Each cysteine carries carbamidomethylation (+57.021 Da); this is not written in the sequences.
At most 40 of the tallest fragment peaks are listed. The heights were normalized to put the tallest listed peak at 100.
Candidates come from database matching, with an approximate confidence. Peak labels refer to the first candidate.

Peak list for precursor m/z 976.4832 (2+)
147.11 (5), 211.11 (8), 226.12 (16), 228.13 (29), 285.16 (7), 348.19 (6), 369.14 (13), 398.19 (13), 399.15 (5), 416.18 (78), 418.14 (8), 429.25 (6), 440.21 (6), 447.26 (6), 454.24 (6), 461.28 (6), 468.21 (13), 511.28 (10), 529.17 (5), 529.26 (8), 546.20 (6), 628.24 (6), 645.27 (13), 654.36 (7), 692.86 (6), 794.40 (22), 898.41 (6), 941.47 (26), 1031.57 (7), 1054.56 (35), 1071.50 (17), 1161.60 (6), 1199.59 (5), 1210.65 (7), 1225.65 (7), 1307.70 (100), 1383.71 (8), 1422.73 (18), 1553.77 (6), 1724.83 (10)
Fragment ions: 147.11 -> y1, 794.40 -> y7, 941.47 -> y8, 1054.56 -> y9, 1210.65 -> y11, 1307.70 -> y12, 654.36 -> y12^2, 1422.73 -> y13, 1553.77 -> y14, 1724.83 -> y16, 228.13 -> b2, 285.16 -> b3, 645.27 -> b6, 898.41 -> b9, 211.11 -> b2-17, 628.24 -> b6-17, 418.14 -> internal-GNMD
Likeliest peptide: VQGNMDPGVLFGSQDFIK
Conf.: very high, 99%
Mods: none
Chemical formula: C87H134N22O27S
Calculated monoisotopic mass: 1950.9509 Da
Mass error: +0.5 ppm
Explained intensity: 55%
Cleavages seen: 10 of 17
Organism: Synechocystis sp.
Residues whose order the peaks leave open: V1-Q2, G8-V9, G12-I17

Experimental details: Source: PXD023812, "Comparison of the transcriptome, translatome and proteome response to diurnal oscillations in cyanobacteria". Sample: Synechocystis sp. PCC 6803 substr. GT-I. The study asks why oscillating transcription under day-night cycles does not translate into oscillating protein levels in cyanobacteria. Synechocystis sp. PCC 6803 was grown in a turbidostat photobioreactor under an artificial sinusoidal day-night light regime and sampled at five diurnal time points in duplicate. The runs are the shotgun proteomics layer of a transcriptome, translatome and proteome comparison. Recorded for this sample: strain: PCC 6803 substrain GT-I; material: cells; medium: BG-11; setting: turbidostat photobioreactor, artificial day-night light regime, 7% CO2. Proteins were cut into peptides with trypsin. Recorded with HCD fragmentation (instrument: Q Exactive HF).